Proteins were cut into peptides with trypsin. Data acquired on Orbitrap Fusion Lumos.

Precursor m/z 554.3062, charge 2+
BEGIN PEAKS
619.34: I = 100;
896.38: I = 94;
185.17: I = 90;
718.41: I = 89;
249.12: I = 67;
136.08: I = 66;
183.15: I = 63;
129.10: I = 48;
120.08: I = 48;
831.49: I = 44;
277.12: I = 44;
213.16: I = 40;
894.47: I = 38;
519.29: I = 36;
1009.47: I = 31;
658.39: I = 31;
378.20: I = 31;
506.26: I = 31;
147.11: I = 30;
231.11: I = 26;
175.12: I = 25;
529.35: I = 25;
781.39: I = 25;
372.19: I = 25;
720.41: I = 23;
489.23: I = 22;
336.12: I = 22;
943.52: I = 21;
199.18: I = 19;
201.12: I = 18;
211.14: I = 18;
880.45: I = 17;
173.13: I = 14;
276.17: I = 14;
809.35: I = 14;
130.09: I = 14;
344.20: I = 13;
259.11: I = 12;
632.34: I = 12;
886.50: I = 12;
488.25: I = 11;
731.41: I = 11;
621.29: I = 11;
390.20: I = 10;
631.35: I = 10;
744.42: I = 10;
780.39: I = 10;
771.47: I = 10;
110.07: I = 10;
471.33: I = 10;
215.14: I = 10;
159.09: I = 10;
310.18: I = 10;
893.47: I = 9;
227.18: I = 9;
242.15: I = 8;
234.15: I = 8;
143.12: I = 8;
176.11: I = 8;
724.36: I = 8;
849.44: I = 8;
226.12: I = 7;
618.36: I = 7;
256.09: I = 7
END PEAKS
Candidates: {"EFIVLQGSSK": "almost certain, 99%"}
Formula: C50H82N12O16
Calculated monoisotopic mass: 1106.5972 Da
Error: +0.6 ppm
Bonds covered: 7 of 9
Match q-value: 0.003
Peaks accounted for: {"imm(F)": 120.08, "y1-H2O": 129.10, "y1-NH3": 130.09, "y1": 147.11, "y2": 234.15, "a2": 249.12, "b2-H2O": 259.11, "b2": 277.12, "y6++": 310.18, "b3-H2O": 372.19, "y4": 378.20, "b3": 390.20, "y5-H2O": 488.25, "y5-NH3": 489.23, "y5": 506.26, "y6": 619.34, "y7": 718.41, "y8": 831.49}